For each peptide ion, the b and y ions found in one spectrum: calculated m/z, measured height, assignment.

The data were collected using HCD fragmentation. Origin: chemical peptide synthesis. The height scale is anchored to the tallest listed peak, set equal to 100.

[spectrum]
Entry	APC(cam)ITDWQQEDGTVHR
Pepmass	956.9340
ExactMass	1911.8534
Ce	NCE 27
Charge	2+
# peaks
    {169.097, 10} [b(2)]
    {175.119, 57} [y(1)]
    {312.178, 41} [y(2)]
    {329.128, 88} [b(3)]
    {442.212, 48} [b(4)]
    {543.260, 24} [b(5)]
    {569.315, 100} [y(5)]
    {658.286, 68} [b(6)]
    {684.342, 27} [y(6)]
    {813.385, 34} [y(7)]
    {844.366, 32} [b(7)]
    {872.889, 52} [y(14)++]
    {921.415, 48} [y(15)++]
    {941.444, 77} [y(8)]
    {972.424, 22} [b(8)]
    {1069.502, 58} [y(9)]
    {1255.581, 93} [y(10)]
    {1344.552, 30} [b(11)]
    {1370.608, 55} [y(11)]
    {1471.656, 100} [y(12)]
    {1584.740, 27} [y(13)]
    {1744.771, 28} [y(14)]

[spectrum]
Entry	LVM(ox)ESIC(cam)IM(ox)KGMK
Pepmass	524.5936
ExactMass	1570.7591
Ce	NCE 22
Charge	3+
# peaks
    {147.113, 1} [y(1)]
    {213.160, 18} [b(2)]
    {360.195, 4} [b(3)]
    {442.214, 1} [y(7)++]
    {498.756, 1} [y(8)++]
    {542.272, 6} [y(9)++]
    {606.793, 16} [y(10)++]
    {610.305, 2} [y(5)]
    {680.311, 100} [y(11)++]
    {689.354, 1} [b(6)]
    {713.334, 1} [b(12)++]
    {723.389, 2} [y(6)]
    {729.845, 11} [y(12)++]
    {883.420, 2} [y(7)]

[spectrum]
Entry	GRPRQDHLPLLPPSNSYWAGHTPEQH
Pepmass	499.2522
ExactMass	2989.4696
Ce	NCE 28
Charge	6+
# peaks
    {156.077, 48} [y(1)]
    {283.148, 3} [b(7)+++]
    {284.135, 5} [y(2)]
    {298.175, 2} [b(5)++]
    {320.842, 3} [b(8)+++]
    {353.193, 10} [b(9)+++]
    {355.688, 15} [b(6)++]
    {374.672, 2} [y(6)++]
    {390.888, 9} [b(10)+++]
    {403.183, 7} [y(7)++]
    {424.218, 20} [b(7)++]
    {428.583, 9} [b(11)+++]
    {438.702, 16} [y(8)++]
    {460.933, 5} [b(12)+++]
    {480.760, 37} [b(8)++]
    {493.284, 3} [b(13)+++]
    {510.231, 21} [y(4)]
    {529.286, 9} [b(9)++]
    {531.741, 29} [y(9)++]
    {569.922, 2} [y(15)+++]
    {585.828, 76} [b(10)++]
    {611.278, 7} [y(5)]
    {613.273, 8} [y(10)++]
    {642.370, 100} [b(11)++]
    {656.789, 5} [y(11)++]
    {690.897, 2} [b(12)++]
    {710.369, 6} [b(6)]
    {713.810, 3} [y(12)++]
    {729.380, 3} [b(19)+++]
    {748.337, 3} [y(6)]
    {782.939, 4} [b(14)++]
    {805.359, 3} [y(7)]
    {876.396, 6} [y(8)]

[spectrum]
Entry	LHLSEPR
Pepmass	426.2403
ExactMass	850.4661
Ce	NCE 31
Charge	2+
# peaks
    {175.119, 39} [y(1)]
    {251.150, 83} [b(2)]
    {272.172, 48} [y(2)]
    {364.234, 17} [b(3)]
    {369.698, 81} [y(6)++]
    {488.246, 31} [y(4)]
    {601.330, 100} [y(5)]

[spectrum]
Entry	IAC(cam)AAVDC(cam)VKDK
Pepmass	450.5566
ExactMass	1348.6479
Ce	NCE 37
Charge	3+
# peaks
    {147.113, 19} [y(1)]
    {185.128, 38} [b(2)]
    {262.140, 48} [y(2)]
    {325.171, 4} [y(5)++]
    {345.159, 13} [b(3)]
    {382.684, 3} [y(6)++]
    {390.235, 73} [y(3)]
    {416.196, 3} [b(4)]
    {432.218, 9} [y(7)++]
    {467.737, 11} [y(8)++]
    {489.303, 26} [y(4)]
    {583.271, 4} [y(10)++]
    {649.334, 62} [y(5)]
    {764.361, 100} [y(6)]
    {863.429, 59} [y(7)]
    {934.466, 72} [y(8)]
    {1005.503, 46} [y(9)]

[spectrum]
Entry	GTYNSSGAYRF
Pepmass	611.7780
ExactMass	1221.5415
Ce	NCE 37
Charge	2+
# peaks
    {159.076, 12} [b(2)]
    {166.086, 3} [y(1)]
    {322.140, 1} [b(3)]
    {322.187, 12} [y(2)]
    {436.183, 1} [b(4)]
    {485.251, 19} [y(3)]
    {523.215, 1} [b(5)]
    {556.288, 15} [y(4)]
    {613.309, 74} [y(5)]
    {700.341, 77} [y(6)]
    {787.373, 100} [y(7)]
    {901.416, 86} [y(8)]
    {1064.480, 20} [y(9)]

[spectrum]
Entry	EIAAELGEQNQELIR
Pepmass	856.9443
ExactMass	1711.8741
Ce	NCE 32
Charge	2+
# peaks
    {175.119, 16} [y(1)]
    {243.134, 19} [b(2)]
    {288.203, 9} [y(2)]
    {314.171, 21} [b(3)]
    {385.208, 14} [b(4)]
    {401.287, 10} [y(3)]
    {514.251, 15} [b(5)]
    {530.330, 9} [y(4)]
    {543.781, 1} [y(9)++]
    {600.323, 5} [y(10)++]
    {627.335, 3} [b(6)]
    {658.388, 8} [y(5)]
    {664.844, 1} [y(11)++]
    {684.356, 2} [b(7)]
    {772.431, 18} [y(6)]
    {813.399, 1} [b(8)]
    {900.490, 23} [y(7)]
    {941.457, 1} [b(9)]
    {1029.532, 17} [y(8)]
    {1086.554, 100} [y(9)]
    {1199.638, 46} [y(10)]
    {1328.680, 21} [y(11)]
    {1399.718, 11} [y(12)]
    {1470.755, 8} [y(13)]

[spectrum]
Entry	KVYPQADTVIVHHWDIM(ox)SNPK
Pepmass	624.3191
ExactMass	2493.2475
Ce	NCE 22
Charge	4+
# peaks
    {147.113, 2} [y(1)]
    {228.171, 3} [b(2)]
    {244.166, 2} [y(2)]
    {308.676, 14} [b(5)++]
    {344.195, 3} [b(6)++]
    {391.234, 20} [b(3)]
    {401.708, 3} [b(7)++]
    {452.232, 19} [b(8)++]
    {460.556, 2} [y(11)+++]
    {488.287, 2} [b(4)]
    {498.250, 13} [y(12)+++]
    {503.737, 3} [y(8)++]
    {531.273, 11} [y(13)+++]
    {564.956, 25} [y(14)+++]
    {572.266, 3} [y(9)++]
    {597.306, 7} [b(15)+++]
    {603.298, 11} [y(15)+++]
    {616.345, 16} [b(5)]
    {626.977, 7} [y(16)+++]
    {635.000, 3} [b(16)+++]
    {640.796, 18} [y(10)++]
    {687.382, 8} [b(6)]
    {690.330, 39} [y(11)++]
    {702.014, 30} [y(18)+++]
    {746.872, 100} [y(12)++]
    {756.369, 18} [y(19)+++]
    {789.391, 10} [y(20)+++]
    {796.406, 45} [y(13)++]
    {802.409, 15} [b(7)]
    {820.387, 3} [y(7)]
    {846.930, 30} [y(14)++]
    {895.455, 2} [b(15)++]
    {903.457, 21} [b(8)]
    {904.443, 35} [y(15)++]
    {939.962, 19} [y(16)++]
    {1002.525, 16} [b(9)]
    {1052.518, 2} [y(18)++]
    {1115.609, 2} [b(10)]

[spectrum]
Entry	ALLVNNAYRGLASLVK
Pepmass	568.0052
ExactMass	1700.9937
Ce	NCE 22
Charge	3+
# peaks
    {147.113, 1} [y(1)]
    {185.128, 28} [b(2)]
    {246.181, 1} [y(2)]
    {298.213, 14} [b(3)]
    {397.281, 4} [b(4)]
    {422.274, 1} [y(8)++]
    {446.297, 1} [y(4)]
    {503.806, 2} [y(9)++]
    {508.288, 1} [b(9)++]
    {511.324, 1} [b(5)]
    {517.334, 1} [y(5)]
    {536.799, 1} [b(10)++]
    {539.324, 2} [y(10)++]
    {593.341, 1} [b(11)++]
    {596.346, 4} [y(11)++]
    {628.859, 1} [b(12)++]
    {653.367, 35} [y(12)++]
    {672.375, 1} [b(13)++]
    {687.440, 1} [y(7)]
    {702.902, 59} [y(13)++]
    {759.444, 100} [y(14)++]
    {815.986, 1} [y(15)++]

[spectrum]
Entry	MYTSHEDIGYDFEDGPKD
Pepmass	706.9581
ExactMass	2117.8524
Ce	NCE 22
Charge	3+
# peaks
    {134.045, 3} [y(1)]
    {262.140, 3} [y(2)]
    {295.111, 21} [b(2)]
    {359.193, 9} [y(3)]
    {396.159, 3} [b(3)]
    {404.180, 8} [y(7)++]
    {416.214, 37} [y(4)]
    {432.663, 13} [b(7)++]
    {461.693, 7} [y(8)++]
    {483.191, 2} [b(4)]
    {489.205, 6} [b(8)++]
    {517.716, 5} [b(9)++]
    {531.241, 29} [y(5)]
    {543.225, 14} [y(9)++]
    {571.735, 6} [y(10)++]
    {599.248, 4} [b(10)++]
    {620.250, 3} [b(5)]
    {628.278, 2} [y(11)++]
    {656.761, 19} [b(11)++]
    {660.284, 38} [y(6)]
    {730.295, 2} [b(12)++]
    {749.292, 4} [b(6)]
    {794.817, 2} [b(13)++]
    {807.352, 55} [y(7)]
    {818.842, 7} [y(14)++]
    {862.358, 10} [y(15)++]
    {864.319, 34} [b(7)]
    {912.882, 76} [y(16)++]
    {922.379, 100} [y(8)]
    {977.403, 29} [b(8)]
    {994.413, 49} [y(17)++]
    {1034.425, 56} [b(9)]
    {1085.442, 26} [y(9)]
    {1142.464, 51} [y(10)]
    {1197.488, 12} [b(10)]
    {1255.548, 4} [y(11)]
    {1312.515, 12} [b(11)]
    {1370.575, 2} [y(12)]
    {1499.617, 3} [y(13)]

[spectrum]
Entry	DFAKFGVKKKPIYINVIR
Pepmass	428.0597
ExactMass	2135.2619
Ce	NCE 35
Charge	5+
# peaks
    {144.605, 2} [y(2)++]
    {175.119, 83} [y(1)]
    {194.139, 4} [y(3)++]
    {263.103, 11} [b(2)]
    {288.203, 100} [y(2)]
    {334.140, 3} [b(3)]
    {387.271, 18} [y(3)]
    {389.235, 1} [y(6)++]
    {453.943, 2} [b(12)+++]
    {501.314, 6} [y(4)]
    {508.298, 14} [b(13)+++]
    {545.992, 6} [b(14)+++]
    {575.343, 3} [b(10)++]
    {584.007, 2} [b(15)+++]
    {609.303, 2} [b(5)]
    {623.869, 2} [b(11)++]
    {666.325, 2} [b(6)]
    {680.411, 5} [b(12)++]
    {761.943, 4} [b(13)++]
    {765.393, 1} [b(7)]

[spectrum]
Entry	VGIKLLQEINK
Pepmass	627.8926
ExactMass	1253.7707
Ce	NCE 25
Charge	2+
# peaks
    {147.113, 28} [y(1)]
    {261.156, 73} [y(2)]
    {270.181, 14} [b(3)]
    {374.240, 28} [y(3)]
    {398.276, 22} [b(4)]
    {441.276, 9} [b(8)++]
    {493.306, 68} [y(8)++]
    {503.282, 20} [y(4)]
    {511.360, 37} [b(5)]
    {549.848, 35} [y(9)++]
    {554.840, 7} [b(10)++]
    {578.358, 60} [y(10)++]
    {624.444, 35} [b(6)]
    {631.341, 38} [y(5)]
    {744.425, 69} [y(6)]
    {752.503, 15} [b(7)]
    {857.509, 100} [y(7)]
    {881.545, 39} [b(8)]
    {985.604, 31} [y(8)]
    {994.630, 58} [b(9)]
    {1108.672, 24} [b(10)]
    {1155.710, 6} [y(10)]

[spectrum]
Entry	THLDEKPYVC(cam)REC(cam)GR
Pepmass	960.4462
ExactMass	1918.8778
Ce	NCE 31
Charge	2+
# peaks
    {175.119, 12} [y(1)]
    {239.114, 26} [b(2)]
    {352.198, 17} [b(3)]
    {392.171, 21} [y(3)]
    {467.225, 15} [b(4)]
    {596.267, 18} [b(5)]
    {662.816, 21} [y(10)++]
    {724.362, 11} [b(6)]
    {727.337, 100} [y(11)++]
    {841.393, 16} [y(13)++]
    {909.922, 11} [y(14)++]

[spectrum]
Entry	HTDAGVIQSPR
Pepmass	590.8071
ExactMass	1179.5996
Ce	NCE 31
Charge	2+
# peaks
    {175.119, 6} [y(1)]
    {239.114, 62} [b(2)]
    {272.172, 5} [y(2)]
    {354.141, 14} [b(3)]
    {359.204, 7} [y(3)]
    {425.178, 10} [b(4)]
    {487.262, 9} [y(4)]
    {581.268, 9} [b(6)]
    {600.346, 23} [y(5)]
    {699.415, 9} [y(6)]
    {756.436, 26} [y(7)]
    {822.410, 6} [b(8)]
    {827.473, 48} [y(8)]
    {942.500, 91} [y(9)]
    {1043.548, 100} [y(10)]